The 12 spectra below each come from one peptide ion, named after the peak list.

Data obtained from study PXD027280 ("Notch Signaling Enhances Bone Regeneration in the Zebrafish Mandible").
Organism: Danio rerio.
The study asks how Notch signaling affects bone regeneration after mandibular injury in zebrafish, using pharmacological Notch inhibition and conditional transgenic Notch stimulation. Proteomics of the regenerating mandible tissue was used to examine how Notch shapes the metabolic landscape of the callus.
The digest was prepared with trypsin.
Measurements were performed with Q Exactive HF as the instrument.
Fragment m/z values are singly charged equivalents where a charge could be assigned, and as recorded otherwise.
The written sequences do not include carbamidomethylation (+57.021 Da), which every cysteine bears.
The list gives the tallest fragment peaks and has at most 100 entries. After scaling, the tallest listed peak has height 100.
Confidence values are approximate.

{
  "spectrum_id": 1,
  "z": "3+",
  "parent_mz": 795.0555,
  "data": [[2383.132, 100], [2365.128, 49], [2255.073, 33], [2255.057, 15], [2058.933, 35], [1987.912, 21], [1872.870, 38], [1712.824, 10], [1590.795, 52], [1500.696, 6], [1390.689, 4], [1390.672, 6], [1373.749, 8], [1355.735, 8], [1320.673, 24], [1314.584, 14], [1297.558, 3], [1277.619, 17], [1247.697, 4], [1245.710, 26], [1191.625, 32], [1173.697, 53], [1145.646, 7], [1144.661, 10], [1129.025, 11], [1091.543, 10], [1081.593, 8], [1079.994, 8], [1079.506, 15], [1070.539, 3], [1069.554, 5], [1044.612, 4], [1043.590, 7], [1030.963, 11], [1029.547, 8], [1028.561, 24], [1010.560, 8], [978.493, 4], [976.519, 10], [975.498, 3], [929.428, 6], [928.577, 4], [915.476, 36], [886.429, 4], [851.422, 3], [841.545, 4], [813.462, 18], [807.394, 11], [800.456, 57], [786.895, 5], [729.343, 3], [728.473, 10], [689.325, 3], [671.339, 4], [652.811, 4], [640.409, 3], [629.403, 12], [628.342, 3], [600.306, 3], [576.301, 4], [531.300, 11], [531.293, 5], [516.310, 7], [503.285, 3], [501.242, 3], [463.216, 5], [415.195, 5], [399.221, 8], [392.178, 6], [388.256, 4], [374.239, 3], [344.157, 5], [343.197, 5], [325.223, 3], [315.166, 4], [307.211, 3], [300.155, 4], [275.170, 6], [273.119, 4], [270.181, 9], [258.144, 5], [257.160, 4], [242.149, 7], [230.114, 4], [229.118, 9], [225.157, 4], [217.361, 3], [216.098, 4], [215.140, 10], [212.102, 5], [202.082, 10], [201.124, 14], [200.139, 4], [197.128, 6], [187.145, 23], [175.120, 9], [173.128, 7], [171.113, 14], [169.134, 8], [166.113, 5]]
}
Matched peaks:
y2++	166.113
y1	175.120
b3-H2O	307.211
b3	325.223
y4	531.300
y13++	807.394
b10	1069.554
y18++	1079.506
y10-NH3	1297.558
y10	1314.584
y12	1500.696
y14	1712.824
y15	1872.870
y16	1987.912
y17	2058.933
y19	2255.057
Possible peptides:
1. KPVADCVISVPCFYTDAERR, probability 99%
Calculated mass: 2382.1460 Da
Mass error: -0.6 ppm
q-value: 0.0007
Species: Danio rerio

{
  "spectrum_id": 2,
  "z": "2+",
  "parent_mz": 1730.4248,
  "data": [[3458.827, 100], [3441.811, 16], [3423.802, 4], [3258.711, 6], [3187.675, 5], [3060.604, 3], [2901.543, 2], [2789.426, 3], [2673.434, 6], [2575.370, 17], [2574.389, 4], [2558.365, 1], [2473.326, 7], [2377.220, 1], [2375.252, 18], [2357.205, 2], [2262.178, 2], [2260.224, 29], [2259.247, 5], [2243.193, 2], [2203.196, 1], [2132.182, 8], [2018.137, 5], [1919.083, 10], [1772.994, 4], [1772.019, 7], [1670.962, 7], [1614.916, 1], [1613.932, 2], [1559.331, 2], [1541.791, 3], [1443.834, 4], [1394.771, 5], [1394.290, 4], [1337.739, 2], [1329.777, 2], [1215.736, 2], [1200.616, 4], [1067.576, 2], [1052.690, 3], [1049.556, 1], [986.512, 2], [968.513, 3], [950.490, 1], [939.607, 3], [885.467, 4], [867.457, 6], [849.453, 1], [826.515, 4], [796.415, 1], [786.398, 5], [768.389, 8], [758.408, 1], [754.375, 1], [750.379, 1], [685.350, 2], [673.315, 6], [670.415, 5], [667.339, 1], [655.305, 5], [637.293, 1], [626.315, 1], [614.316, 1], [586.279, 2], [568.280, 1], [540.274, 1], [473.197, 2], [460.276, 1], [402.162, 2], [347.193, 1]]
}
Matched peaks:
y3	347.193
y4	460.276
b7-H2O	540.274
b8-H2O	655.305
y6	670.415
b8	673.315
a9	758.408
b9-H2O	768.389
b9	786.398
y7	826.515
b10-H2O	867.457
b10	885.467
y8	939.607
b11-H2O	968.513
b11	986.512
y9	1052.690
b12-H2O	1067.576
b13	1200.616
y10	1215.736
y11	1329.777
y25++	1337.739
y26++	1394.290
y12	1443.834
b17	1541.791
y30++	1559.331
y14	1613.932
y15	1670.962
y16	1772.019
y17	1919.083
y18	2018.137
y19	2132.182
y20	2203.196
y21-NH3	2243.193
y21	2260.224
y22	2375.252
y24-NH3	2558.365
y24	2575.370
y29	3060.604
Possible peptides:
1. SIAAGGTDIVTVDGANVFTGGLNNYLLRPIIAEK, probability 99%
Calculated mass: 3458.8409 Da
Mass error: -1.7 ppm
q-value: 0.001
Species: Danio rerio

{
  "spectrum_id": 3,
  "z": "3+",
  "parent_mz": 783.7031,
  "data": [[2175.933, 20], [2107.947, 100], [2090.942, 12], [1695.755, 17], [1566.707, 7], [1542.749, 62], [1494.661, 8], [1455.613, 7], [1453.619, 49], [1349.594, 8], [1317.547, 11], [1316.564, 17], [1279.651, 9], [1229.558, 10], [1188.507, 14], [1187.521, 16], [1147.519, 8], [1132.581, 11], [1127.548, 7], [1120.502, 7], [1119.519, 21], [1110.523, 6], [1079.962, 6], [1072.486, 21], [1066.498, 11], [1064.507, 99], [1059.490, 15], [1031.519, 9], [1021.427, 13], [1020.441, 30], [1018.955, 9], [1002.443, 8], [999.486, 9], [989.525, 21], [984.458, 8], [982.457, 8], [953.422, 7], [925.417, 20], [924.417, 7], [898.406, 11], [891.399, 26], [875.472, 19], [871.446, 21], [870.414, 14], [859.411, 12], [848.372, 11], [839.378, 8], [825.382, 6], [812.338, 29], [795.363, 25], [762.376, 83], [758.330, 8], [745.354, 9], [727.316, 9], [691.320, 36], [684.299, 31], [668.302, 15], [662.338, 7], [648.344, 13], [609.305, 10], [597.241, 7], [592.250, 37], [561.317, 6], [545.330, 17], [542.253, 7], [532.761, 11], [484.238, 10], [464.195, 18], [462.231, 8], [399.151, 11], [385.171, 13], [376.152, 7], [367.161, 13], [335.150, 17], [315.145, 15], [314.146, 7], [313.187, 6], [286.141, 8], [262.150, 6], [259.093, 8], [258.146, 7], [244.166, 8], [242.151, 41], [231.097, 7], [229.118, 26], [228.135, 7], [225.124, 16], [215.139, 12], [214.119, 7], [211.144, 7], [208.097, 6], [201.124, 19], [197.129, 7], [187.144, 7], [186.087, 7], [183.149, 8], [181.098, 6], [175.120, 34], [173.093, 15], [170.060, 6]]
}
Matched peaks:
y1	175.120
b2-NH3	225.124
b2	242.151
b3	313.187
int(QAN)	314.146
y4	597.241
y11++	727.316
y6	812.338
y13-H2O++	839.378
y13++	848.372
y7	925.417
y15-NH3++	953.422
y16++	1018.955
y8	1072.486
y9	1187.521
y10	1316.564
y11	1453.619
y12	1566.707
y13	1695.755
y17-NH3	2090.942
y17	2107.947
Possible peptides:
1. LQANQVEIHEDFIQSCFDR, probability 99%
Calculated mass: 2348.0855 Da
Mass error: +0.8 ppm
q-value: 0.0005
Species: Danio rerio

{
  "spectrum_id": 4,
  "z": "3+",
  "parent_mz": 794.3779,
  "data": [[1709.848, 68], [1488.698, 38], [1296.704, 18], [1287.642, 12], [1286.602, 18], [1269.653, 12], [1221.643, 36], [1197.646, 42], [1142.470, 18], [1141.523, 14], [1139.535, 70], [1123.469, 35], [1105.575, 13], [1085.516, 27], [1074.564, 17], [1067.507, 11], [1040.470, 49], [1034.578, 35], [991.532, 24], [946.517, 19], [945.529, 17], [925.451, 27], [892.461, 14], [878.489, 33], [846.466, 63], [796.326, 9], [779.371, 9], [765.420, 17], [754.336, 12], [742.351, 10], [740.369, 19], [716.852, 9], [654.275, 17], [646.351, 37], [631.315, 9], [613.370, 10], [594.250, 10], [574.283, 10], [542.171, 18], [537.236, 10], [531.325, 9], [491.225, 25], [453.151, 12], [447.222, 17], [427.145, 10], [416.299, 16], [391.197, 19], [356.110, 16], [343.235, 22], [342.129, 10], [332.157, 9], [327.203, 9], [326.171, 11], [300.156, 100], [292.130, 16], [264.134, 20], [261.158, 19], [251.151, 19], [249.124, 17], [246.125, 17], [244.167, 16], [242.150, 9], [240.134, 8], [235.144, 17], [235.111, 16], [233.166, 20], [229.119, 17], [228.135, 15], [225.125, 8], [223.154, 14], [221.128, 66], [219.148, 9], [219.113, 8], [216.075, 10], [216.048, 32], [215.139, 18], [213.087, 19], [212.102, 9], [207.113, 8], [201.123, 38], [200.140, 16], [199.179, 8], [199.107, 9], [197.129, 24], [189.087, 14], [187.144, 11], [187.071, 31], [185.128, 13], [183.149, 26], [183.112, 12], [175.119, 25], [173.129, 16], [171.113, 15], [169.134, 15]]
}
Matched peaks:
y3-NH3++	200.140
b3-NH3	356.110
y3	416.299
b4-NH3	427.145
y4	531.325
b5-NH3	542.171
y5	646.351
b6-H2O	654.275
y12-H2O++	740.369
y7	846.466
y8	945.529
y9	1074.564
b10-H2O	1142.470
y10	1221.643
y14	1709.848
Possible peptides:
1. QEDADLPDEFFEVTVDDIRK, probability 90%
Calculated mass: 2380.1071 Da
Mass error: +2.0 ppm
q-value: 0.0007
Species: Danio rerio

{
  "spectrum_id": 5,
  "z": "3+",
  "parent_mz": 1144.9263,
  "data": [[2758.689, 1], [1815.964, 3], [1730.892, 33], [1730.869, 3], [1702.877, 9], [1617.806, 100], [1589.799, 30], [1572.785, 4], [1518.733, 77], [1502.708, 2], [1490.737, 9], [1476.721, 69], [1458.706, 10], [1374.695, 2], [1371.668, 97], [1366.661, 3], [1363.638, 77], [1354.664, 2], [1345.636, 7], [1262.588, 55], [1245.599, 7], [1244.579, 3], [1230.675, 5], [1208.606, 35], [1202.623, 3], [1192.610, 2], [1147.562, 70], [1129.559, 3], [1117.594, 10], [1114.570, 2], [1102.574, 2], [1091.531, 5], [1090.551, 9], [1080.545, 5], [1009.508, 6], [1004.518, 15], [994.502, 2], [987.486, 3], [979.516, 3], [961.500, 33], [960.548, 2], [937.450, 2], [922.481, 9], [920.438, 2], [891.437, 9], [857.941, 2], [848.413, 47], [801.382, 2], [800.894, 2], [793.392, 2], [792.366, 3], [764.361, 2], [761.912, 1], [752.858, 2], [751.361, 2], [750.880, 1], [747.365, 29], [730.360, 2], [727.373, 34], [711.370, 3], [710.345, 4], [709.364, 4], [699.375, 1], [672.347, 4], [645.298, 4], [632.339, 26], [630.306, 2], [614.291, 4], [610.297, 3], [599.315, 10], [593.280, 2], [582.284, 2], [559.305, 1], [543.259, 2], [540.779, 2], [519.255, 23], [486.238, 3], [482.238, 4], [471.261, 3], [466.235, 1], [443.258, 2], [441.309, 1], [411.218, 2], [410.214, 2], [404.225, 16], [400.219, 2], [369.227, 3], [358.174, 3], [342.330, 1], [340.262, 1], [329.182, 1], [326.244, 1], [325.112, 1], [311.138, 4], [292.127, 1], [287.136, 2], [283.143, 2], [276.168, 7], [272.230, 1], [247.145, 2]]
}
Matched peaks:
int(FV)	247.145
y2	276.168
int(PNA)	283.143
int(ASGA)	287.136
int(QY)	292.127
int(YF)	311.138
int(VLL)	326.244
b4	329.182
int(LLI)	340.262
b5	400.219
y3	404.225
int(LIIT)	441.309
b6	471.261
int(PNAAQ)	482.238
y4	519.255
b7-NH3	582.284
b7	599.315
y5	632.339
int(PNAAQY)	645.298
b8-H2O	709.364
b8-NH3	710.345
b8	727.373
y6	747.365
y7	848.413
y8	961.500
b11	1009.508
b12	1080.545
y9	1090.551
y10-H2O	1129.559
y10	1147.562
b13	1208.606
y11-H2O	1244.579
y11	1262.588
y12-H2O	1345.636
y12	1363.638
b14	1371.668
y13-H2O	1458.706
y13	1476.721
a15	1490.737
b15	1518.733
y14-NH3	1572.785
y14	1589.799
b16	1617.806
y15	1702.877
b17	1730.892
y16	1815.964
Possible peptides:
1. IASGAAQQPNAAQYFVLLIITDGEITDLDQTR, probability 99%
Calculated mass: 3431.7573 Da
Mass error: -0.1 ppm
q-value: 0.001
Species: Danio rerio

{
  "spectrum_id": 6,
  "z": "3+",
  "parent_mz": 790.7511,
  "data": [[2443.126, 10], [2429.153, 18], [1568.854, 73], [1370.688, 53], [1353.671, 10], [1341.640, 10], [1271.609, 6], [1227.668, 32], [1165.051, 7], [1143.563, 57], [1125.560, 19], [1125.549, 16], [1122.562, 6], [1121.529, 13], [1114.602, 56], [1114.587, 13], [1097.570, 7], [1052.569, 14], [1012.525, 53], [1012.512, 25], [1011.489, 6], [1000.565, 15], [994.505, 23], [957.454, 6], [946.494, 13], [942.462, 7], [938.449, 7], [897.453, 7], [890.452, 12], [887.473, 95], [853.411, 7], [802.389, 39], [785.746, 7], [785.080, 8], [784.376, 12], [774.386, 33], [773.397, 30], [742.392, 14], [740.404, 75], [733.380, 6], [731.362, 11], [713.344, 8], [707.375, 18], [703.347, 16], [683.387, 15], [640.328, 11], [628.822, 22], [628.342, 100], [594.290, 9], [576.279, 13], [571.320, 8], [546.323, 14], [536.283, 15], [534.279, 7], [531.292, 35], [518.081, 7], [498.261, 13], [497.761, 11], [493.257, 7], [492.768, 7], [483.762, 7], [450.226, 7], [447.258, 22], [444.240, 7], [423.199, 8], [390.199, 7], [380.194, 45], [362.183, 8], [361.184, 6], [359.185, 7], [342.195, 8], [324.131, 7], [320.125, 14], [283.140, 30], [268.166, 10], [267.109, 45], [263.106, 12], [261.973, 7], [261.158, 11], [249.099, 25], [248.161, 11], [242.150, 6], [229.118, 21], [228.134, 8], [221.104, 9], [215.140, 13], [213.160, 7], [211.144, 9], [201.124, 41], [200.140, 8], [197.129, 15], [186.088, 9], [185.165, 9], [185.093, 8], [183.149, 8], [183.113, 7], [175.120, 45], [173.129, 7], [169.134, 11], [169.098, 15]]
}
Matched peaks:
int(AP)	169.098
int(PL-CO)	183.149
int(LV-CO)	185.165
int(LN-CO)	200.140
int(PL)	211.144
int(LV)	213.160
int(LN)	228.134
y2	248.161
b2-H2O	249.099
int(LF)	261.158
b2	267.109
int(DHA)	324.131
y6++	342.195
b3-H2O	362.183
b3	380.194
int(VDHA)	423.199
y8++	444.240
y4	447.258
b8++	450.226
b9-H2O++	497.761
b9-H2O++ isotope	498.261
y5	546.323
b5-H2O	576.279
b5	594.290
b11++	628.822
y6	683.387
b6-H2O	713.344
b13-H2O++	733.380
y7	740.404
b13++	742.392
a7	774.386
b7-H2O	784.376
precursor-NH3+++	785.080
b7	802.389
y8	887.473
y17++	946.494
b9-H2O	994.505
y9	1000.565
b9	1012.525
y19++	1052.569
y10-NH3	1097.570
y10	1114.602
b10-H2O	1125.549
b10	1143.563
y11	1227.668
b12-NH3	1353.671
b12	1370.688
y14	1568.854
Possible peptides:
1. EHLVDHAPLMLNLFGHVAQTK, probability 99%
Calculated mass: 2369.2314 Da
Mass error: +0.0 ppm
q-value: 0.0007

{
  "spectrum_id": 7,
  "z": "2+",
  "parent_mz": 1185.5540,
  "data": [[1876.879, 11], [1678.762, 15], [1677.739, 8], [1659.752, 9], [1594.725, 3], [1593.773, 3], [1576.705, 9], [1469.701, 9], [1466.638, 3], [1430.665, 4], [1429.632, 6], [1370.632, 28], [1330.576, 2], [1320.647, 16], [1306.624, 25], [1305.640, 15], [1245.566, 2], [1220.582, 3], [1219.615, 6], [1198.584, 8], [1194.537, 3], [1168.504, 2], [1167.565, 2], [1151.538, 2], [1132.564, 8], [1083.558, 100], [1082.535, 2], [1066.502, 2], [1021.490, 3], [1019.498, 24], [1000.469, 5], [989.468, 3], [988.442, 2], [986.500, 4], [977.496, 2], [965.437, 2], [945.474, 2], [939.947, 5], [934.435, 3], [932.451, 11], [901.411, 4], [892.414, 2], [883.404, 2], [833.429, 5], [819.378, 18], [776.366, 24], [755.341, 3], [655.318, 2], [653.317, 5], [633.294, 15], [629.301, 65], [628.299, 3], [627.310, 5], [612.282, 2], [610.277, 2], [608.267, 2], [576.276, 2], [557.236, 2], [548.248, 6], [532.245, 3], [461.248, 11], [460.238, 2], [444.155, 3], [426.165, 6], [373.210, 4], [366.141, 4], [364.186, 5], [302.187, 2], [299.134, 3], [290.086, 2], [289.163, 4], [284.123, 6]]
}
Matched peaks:
y2	289.163
b3	364.186
int(YFD)	426.165
y4	532.245
b5-H2O	608.267
y5-NH3	612.282
y5	629.301
b6-H2O	755.341
y6	776.366
b7-H2O	883.404
b7	901.411
y8	986.500
b8	1000.469
y9	1083.558
y10	1198.584
y12	1370.632
y13	1469.701
b14-H2O	1576.705
b14	1594.725
Possible peptides:
1. TVYFDFQVGDDPPLFPNENR, probability 99%
Calculated mass: 2369.0964 Da
Mass error: -1.3 ppm
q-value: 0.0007
Species: Danio rerio

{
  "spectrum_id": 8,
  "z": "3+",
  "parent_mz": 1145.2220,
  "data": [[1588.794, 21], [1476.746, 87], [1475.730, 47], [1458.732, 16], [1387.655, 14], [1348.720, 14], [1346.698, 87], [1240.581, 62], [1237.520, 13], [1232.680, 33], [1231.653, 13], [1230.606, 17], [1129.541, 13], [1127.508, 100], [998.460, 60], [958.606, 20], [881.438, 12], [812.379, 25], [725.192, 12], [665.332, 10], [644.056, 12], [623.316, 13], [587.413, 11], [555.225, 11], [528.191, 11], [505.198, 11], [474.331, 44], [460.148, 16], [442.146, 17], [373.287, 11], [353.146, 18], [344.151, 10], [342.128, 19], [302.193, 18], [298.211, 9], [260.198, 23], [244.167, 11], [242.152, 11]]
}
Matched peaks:
y2	260.198
int(PDE)	342.128
y3	373.287
y4	474.331
b4	505.198
y5	587.413
int(PPLWE)	623.316
y12-NH3++	665.332
b7	812.379
b8	998.460
b9	1127.508
y11	1231.653
b10	1240.581
y12	1346.698
b11	1387.655
y13-NH3	1458.732
y13	1475.730
Possible peptides:
1. YPDEPPLWEIFSQENLEDSDAEEILTLLK, probability 90%
Calculated mass: 3432.6501 Da
Mass error: -1.7 ppm
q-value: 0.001
Species: Danio rerio

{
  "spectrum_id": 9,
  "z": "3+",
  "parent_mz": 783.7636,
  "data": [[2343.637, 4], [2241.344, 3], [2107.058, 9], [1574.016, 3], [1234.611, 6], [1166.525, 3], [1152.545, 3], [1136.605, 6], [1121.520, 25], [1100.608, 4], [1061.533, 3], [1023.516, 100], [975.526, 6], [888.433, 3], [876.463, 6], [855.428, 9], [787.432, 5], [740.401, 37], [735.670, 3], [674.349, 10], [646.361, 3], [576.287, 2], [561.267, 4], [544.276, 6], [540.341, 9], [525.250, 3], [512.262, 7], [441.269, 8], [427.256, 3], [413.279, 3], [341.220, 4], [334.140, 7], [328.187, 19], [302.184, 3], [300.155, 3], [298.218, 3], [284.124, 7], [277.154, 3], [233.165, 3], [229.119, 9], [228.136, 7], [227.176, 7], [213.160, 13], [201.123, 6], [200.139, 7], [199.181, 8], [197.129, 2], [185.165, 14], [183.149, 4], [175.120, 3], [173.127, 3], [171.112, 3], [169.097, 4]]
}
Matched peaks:
int(PA)	169.097
a2	185.165
int(VP)	197.129
int(LI-CO)	199.181
int(DI-CO)	201.123
b2	213.160
int(LI)	227.176
int(DI)	229.119
int(PAD)	284.124
b3	328.187
a4	413.279
int(VDIV)	427.256
b4	441.269
y9++	512.262
b5	540.341
y4	544.276
int(PASFSA)	561.267
y6	740.401
y7	855.428
y9	1023.516
b11	1100.608
y10	1136.605
Possible peptides:
1. IVDIVPASFSALIPADPVSFYK, probability 90%
Calculated mass: 2348.2668 Da
Mass error: +0.9 ppm
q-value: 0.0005
Species: Danio rerio

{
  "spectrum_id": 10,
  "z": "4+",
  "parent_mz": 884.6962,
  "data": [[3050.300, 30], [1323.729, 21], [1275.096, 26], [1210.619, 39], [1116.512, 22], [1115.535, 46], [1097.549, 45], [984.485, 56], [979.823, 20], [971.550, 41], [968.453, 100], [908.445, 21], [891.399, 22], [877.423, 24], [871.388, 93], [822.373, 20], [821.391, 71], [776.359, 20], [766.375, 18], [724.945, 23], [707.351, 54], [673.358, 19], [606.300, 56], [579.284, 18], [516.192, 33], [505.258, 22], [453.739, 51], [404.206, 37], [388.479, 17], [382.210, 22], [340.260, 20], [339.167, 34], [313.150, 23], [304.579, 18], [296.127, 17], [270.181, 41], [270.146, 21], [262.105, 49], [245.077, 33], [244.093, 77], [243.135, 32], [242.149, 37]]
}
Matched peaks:
b3	340.260
y4	505.258
int(PSESD)	516.192
y5	606.300
y6	707.351
y7	821.391
y8	968.453
y9	1115.535
b12	1210.619
b13	1323.729
Possible peptides:
1. ILIPLSGTGDQDIIELNPSESDIFFNTTGCLR, probability 90%
Calculated mass: 3534.7552 Da
Mass error: +0.1 ppm
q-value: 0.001
Species: Danio rerio

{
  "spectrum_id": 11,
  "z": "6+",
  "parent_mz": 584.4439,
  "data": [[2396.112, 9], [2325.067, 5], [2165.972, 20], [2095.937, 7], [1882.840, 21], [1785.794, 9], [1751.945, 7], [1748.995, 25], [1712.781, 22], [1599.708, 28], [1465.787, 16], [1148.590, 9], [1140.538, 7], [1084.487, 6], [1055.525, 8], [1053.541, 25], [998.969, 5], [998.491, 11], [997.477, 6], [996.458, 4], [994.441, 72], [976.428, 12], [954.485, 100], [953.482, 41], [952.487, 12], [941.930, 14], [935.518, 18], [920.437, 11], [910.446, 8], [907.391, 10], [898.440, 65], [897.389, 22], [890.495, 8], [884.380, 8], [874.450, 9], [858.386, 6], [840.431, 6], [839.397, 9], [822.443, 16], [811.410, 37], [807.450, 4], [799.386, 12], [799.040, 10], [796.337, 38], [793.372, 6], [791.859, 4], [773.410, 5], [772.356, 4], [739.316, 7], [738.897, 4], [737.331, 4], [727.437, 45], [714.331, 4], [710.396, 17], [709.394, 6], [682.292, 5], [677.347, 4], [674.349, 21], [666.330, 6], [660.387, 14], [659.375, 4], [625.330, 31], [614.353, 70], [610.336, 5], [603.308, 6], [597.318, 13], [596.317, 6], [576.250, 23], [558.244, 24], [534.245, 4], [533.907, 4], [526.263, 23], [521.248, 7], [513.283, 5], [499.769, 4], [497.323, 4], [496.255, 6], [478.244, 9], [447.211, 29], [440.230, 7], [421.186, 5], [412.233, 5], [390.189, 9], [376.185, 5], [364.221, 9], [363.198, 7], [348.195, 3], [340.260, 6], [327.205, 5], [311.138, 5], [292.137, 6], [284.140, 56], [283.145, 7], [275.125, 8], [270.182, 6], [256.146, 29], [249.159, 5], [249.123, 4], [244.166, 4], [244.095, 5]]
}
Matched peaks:
y2-H2O	275.125
b3	327.205
y3	390.189
y4	447.211
b4-NH3	496.255
b4	513.283
y5-H2O	558.244
y5	576.250
b5	610.336
y6	739.316
y7	796.337
b21+++	799.040
y8	897.389
y9-H2O	976.428
y9	994.441
Possible peptides:
1. TKPWPWGDGNHSLFHNPHTNALPTGYEGPHH, probability 90%
Calculated mass: 3500.6188 Da
Mass error: +0.3 ppm
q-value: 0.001
Species: Danio rerio

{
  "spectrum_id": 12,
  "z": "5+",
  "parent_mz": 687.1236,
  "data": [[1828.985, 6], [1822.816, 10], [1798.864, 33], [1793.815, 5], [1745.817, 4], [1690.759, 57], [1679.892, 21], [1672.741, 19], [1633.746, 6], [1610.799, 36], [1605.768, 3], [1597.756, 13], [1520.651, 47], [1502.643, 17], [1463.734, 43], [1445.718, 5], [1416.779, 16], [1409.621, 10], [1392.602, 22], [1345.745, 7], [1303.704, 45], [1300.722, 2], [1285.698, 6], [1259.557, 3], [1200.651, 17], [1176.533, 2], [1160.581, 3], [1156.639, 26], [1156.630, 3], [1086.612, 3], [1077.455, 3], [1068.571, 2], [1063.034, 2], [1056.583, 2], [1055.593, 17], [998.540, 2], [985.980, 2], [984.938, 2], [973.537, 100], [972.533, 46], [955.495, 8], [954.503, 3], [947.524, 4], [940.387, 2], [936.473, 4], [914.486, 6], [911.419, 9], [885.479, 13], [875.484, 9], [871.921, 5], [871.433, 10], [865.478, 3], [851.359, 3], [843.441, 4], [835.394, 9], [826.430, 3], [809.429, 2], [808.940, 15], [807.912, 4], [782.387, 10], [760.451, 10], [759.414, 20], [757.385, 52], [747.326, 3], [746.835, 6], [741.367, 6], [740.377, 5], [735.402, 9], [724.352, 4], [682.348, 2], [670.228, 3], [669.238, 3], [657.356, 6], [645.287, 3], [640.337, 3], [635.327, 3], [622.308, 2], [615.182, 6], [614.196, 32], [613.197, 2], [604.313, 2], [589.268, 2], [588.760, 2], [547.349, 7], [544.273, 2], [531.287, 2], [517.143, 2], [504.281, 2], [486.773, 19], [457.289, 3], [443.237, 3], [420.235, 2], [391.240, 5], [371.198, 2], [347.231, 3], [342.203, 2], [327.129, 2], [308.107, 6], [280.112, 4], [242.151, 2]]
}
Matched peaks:
int(QI)	242.151
int(FC-CO)	280.112
int(FC)	308.107
y7++	443.237
y4	531.287
b10++	588.760
y6	757.385
y14++	871.433
y7	885.479
b16++	911.419
b8	940.387
b17++	984.938
y9	1055.593
b9	1077.455
y10	1156.630
b10	1176.533
b11-H2O	1259.557
y11-H2O	1285.698
y11	1303.704
b12	1392.602
y12-H2O	1445.718
y12	1463.734
b13-H2O	1502.643
b13	1520.651
y13	1610.799
b14	1633.746
b15-H2O	1672.741
b15	1690.759
y15	1798.864
Possible peptides:
1. EGSTHNWQHVTDQIGMFCFTGLKPEQVER, probability 99%
Calculated mass: 3430.5823 Da
Mass error: -0.2 ppm
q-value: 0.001